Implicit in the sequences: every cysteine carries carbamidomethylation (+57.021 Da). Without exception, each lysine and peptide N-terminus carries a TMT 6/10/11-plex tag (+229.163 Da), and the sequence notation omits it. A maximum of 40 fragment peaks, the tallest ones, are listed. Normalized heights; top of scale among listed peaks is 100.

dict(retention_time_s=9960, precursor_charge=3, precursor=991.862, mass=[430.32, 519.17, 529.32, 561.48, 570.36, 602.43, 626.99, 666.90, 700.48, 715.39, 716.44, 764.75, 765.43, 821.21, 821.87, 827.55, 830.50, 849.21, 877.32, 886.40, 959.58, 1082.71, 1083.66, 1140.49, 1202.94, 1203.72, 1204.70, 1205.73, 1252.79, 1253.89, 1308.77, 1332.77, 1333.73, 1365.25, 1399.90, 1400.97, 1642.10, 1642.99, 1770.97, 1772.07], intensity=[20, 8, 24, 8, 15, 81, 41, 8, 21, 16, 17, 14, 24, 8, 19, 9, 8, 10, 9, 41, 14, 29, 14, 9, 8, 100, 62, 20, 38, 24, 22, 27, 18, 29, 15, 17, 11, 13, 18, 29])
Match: TVVWNGPVGIFEIEPFN(deam)QGTQAIAR
Chance of being right: 0.40
Other contenders: TVVWNGPVGIFEIEPFNQ(deam)GTQAIAR, probability 0.40; TVVWNGPVGIFEIEPFNQGTQ(deam)AIAR, probability 0.05
Taxon: Paratrimastix pyriformis
Precursor neutral mass: 2972.564 Da
Annotation (first sequence):
716.44: y7
959.58: y9
1203.72: y11
602.43: y11 2+
1332.77: y12
666.90: y12 2+
529.32: b3
715.39: b4
1082.71: b8
570.36: b9 2+
1252.79: b10
626.99: b10 2+
1399.90: b11
700.48: b11 2+
1642.10: b13
821.87: b13 2+
1770.97: b14
827.55: y8-NH3
561.48: b9-H2O 2+
430.32: y4 or b2
886.40: b6 or b14 2+
1083.66: b8 iso1
1204.70: y11 iso1
1253.89: b10 iso1
1333.73: y12 iso1
1642.99: b13 iso1

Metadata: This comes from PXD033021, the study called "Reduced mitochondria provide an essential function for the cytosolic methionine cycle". Species: Paratrimastix pyriformis. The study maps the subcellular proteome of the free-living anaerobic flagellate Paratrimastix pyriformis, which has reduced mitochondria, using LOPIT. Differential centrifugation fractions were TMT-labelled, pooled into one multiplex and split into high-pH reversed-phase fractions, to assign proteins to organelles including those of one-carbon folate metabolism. Sample details: material: cells; tmt channels: differential centrifugation subcellular fractions (LOPIT). Protease: trypsin. The peptide ions were fragmented by CID; the mass spectrometer was Orbitrap Fusion. Expect fragment mass errors of up to 0.5 m/z.